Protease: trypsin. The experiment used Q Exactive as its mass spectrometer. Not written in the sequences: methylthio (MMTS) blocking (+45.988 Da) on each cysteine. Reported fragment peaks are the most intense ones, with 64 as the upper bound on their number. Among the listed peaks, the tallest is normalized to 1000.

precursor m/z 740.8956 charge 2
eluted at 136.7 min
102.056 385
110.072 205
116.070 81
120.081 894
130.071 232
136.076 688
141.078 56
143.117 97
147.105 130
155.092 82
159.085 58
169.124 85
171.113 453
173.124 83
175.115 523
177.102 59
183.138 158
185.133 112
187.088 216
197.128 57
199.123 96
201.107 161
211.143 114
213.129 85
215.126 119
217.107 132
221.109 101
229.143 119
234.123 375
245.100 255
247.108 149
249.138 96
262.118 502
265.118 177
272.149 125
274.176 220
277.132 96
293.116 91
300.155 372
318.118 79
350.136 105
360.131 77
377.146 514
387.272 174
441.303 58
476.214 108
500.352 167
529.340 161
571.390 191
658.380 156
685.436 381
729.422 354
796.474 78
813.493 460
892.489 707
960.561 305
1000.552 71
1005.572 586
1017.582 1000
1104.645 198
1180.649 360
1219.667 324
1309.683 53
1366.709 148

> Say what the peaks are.
102.056 is immonium E, 120.081 is immonium F, 136.076 is immonium Y, 234.123 is a(2), 262.118 is b(2), 377.146 is b(3), 476.214 is b(4), 529.340 is y(5), 729.422 is y(7), 892.489 is y(8), 1005.572 is y(9), 1104.645 is y(10), 1219.667 is y(11)

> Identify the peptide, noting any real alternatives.
NFDVLYAEAVALR (98%)
Looks chimeric with: LGEYGFQNALIVR (2+), giving 171.113 is b(2), 300.155 is b(3), 387.272 is y(3), 500.352 is y(4), 571.390 is y(5), 685.436 is y(6), 813.493 is y(7), 960.561 is y(8), 1017.582 is y(9), 1180.649 is y(10), 1309.683 is y(11), 1366.709 is y(12)